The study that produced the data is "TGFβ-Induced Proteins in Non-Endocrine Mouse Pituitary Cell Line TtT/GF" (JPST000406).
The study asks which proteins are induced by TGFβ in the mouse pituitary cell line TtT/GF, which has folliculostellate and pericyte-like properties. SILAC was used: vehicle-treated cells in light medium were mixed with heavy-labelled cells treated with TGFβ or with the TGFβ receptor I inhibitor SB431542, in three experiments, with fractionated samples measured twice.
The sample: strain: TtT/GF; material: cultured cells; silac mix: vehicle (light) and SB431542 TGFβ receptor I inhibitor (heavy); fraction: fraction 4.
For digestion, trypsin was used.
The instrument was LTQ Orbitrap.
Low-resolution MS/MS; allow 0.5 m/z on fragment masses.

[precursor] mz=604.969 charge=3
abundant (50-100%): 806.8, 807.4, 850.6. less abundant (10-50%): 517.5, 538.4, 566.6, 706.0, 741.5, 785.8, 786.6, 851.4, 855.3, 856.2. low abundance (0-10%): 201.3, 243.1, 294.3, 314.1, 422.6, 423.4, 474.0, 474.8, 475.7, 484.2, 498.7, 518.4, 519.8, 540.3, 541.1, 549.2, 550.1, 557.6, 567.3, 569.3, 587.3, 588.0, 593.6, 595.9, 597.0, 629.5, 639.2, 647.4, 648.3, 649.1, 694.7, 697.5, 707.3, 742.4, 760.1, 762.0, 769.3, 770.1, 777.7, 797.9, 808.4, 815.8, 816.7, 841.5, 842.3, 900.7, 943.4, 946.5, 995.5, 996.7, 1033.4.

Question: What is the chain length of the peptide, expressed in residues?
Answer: Residues: 16.

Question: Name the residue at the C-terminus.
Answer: That is arginine (R).

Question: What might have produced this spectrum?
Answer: ISMADYVSGELEHVTR[Label:13C(6)]
Match probability: 99%
Lower-ranked matches: none close

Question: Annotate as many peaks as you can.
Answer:
201.3 b2
517.5 y9^2
538.4 y14^3
566.6 y10^2
647.4 y5
706.0 y12^2
741.5 y13^2
806.8 y14^2
850.6 y15^2
946.5 y8
1033.4 y9